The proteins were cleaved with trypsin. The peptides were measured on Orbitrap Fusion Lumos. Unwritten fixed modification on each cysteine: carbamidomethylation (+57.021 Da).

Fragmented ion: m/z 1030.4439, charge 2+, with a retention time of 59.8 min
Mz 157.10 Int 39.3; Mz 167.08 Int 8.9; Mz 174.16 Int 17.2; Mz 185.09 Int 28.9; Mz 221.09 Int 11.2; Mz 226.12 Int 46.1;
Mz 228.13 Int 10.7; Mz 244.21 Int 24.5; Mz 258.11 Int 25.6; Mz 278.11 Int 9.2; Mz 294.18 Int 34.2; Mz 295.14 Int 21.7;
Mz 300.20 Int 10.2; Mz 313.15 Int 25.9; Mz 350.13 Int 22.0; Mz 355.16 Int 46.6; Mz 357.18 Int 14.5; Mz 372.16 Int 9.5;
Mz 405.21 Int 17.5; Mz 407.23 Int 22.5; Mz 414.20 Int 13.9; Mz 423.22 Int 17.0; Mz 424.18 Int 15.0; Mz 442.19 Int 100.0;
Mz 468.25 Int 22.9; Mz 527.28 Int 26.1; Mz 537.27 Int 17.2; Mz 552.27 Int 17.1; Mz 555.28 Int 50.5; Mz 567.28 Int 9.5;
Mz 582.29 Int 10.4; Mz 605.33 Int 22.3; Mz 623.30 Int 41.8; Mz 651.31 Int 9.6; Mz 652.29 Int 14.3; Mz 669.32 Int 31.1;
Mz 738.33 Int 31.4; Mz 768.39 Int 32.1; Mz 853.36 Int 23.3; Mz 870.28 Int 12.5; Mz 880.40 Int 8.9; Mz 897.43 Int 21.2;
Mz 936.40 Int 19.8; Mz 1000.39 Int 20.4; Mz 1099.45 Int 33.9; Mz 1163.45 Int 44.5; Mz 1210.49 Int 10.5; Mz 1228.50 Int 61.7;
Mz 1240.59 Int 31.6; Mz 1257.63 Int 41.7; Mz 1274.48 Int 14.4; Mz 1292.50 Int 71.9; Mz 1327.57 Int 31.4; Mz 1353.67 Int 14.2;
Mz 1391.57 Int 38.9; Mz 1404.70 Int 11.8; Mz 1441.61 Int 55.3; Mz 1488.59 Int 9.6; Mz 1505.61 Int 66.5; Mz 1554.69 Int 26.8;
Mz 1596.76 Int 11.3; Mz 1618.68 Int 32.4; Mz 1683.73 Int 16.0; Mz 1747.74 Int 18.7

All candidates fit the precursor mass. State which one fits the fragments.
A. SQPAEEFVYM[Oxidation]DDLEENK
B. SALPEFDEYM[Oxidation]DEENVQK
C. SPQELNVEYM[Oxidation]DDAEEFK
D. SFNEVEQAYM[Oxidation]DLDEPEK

C: SPQELNVEYM[Oxidation]DDAEEFK. How many b and y ions match? 2 for A, 0 for B, 20 for C and 0 for D.

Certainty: 99%
Annotated peaks: {"y2": 294.18, "y3": 423.22, "y4": 552.27, "y5": 623.30, "y6": 738.33, "y7": 853.36, "y8": 1000.39, "y9": 1163.45, "y10": 1292.50, "y11": 1391.57, "y12": 1505.61, "y13": 1618.68, "y14": 1747.74, "b2": 185.09, "b3": 313.15, "b4": 442.19, "b5": 555.28, "b6": 669.32, "b7": 768.39, "b8": 897.43, "y3-18": 405.21, "y8-64": 936.40, "y9-64": 1099.45, "y10-64": 1228.50, "y10-18": 1274.48, "y11-64": 1327.57, "y12-64": 1441.61, "y12-17": 1488.59, "y13-64": 1554.69, "y14-64": 1683.73, "b2-18": 167.08, "b3-18": 295.14, "b4-18": 424.18, "b5-18": 537.27, "b6-18": 651.31, "b6-17": 652.29, "b8-17": 880.40, "a2": 157.10, "a4": 414.20, "a5": 527.28, "int(PQ)": 226.12, "int(LN)": 228.13, "int(QE)": 258.11, "int(PQE)": 355.16, "int(ELN)": 357.18, "int(PQEL)": 468.25, "int(PQELN)": 582.29}
Looks chimeric with: YGEINEISQQYEPTPYK (2+, m/z 1029.98): b2 221.09, b3 350.13, y3 407.23, y5 605.33, y10 1240.59, y11 1353.67, y13 1596.76